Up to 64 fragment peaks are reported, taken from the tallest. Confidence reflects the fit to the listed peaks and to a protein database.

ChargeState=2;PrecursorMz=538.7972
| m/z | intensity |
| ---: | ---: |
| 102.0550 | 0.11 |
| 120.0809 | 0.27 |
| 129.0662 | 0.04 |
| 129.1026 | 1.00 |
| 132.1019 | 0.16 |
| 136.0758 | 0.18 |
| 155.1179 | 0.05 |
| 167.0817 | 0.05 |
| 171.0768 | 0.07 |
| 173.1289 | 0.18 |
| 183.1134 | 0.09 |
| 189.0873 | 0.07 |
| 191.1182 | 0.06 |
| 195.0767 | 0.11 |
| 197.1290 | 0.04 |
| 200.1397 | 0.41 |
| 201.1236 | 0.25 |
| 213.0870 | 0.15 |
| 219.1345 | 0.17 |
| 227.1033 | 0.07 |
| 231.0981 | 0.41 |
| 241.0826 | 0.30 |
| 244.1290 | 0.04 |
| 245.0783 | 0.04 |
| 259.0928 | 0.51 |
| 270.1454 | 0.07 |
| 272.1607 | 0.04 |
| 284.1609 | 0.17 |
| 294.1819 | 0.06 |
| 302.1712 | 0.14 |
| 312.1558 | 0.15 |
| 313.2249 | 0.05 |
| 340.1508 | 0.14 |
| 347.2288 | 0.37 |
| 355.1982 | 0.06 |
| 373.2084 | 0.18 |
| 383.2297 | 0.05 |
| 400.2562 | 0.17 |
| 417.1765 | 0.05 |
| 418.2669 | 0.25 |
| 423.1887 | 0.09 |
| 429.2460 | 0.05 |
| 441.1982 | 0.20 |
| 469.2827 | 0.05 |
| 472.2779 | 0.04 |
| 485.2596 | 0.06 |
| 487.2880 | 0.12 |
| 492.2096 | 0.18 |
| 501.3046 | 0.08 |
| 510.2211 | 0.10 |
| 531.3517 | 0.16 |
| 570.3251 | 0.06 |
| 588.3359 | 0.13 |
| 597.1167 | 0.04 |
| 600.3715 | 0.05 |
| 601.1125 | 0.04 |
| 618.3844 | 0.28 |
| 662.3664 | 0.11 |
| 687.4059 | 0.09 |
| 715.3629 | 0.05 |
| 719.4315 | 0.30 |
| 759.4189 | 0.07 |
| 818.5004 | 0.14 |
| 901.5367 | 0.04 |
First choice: EEVTSLAKSL
Est. probability: 99%
PTMs: none
Mass error: +3.5 ppm
Matched intensity: 55%
Bonds covered: 8 of 9
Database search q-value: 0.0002
Species: Homo sapiens
Annotation: [(102.0550, "a1"), (132.1019, "y1"), (171.0768, "int(TS-H2O)"), (189.0873, "int(TS)"), (200.1397, "int(AK)"), (201.1236, "y2-H2O"), (219.1345, "y2"), (231.0981, "a2"), (241.0826, "b2-H2O"), (259.0928, "b2"), (272.1607, "int(SLA)"), (284.1609, "int(TSL-H2O)"), (302.1712, "int(TSL)"), (313.2249, "int(LAK)"), (340.1508, "b3-H2O"), (347.2288, "y3"), (373.2084, "int(TSLA)"), (400.2562, "y4-H2O"), (418.2669, "y4"), (441.1982, "b4-H2O"), (531.3517, "y5"), (600.3715, "y6-H2O"), (618.3844, "y6"), (719.4315, "y7"), (818.5004, "y8")]

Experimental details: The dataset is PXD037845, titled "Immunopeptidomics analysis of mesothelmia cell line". The sample is from Homo sapiens. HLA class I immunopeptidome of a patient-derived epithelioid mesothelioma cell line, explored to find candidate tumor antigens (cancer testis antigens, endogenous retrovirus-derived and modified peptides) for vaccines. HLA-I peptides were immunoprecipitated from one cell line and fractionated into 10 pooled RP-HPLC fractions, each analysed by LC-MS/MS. Protease: none. Instrument | Orbitrap Fusion.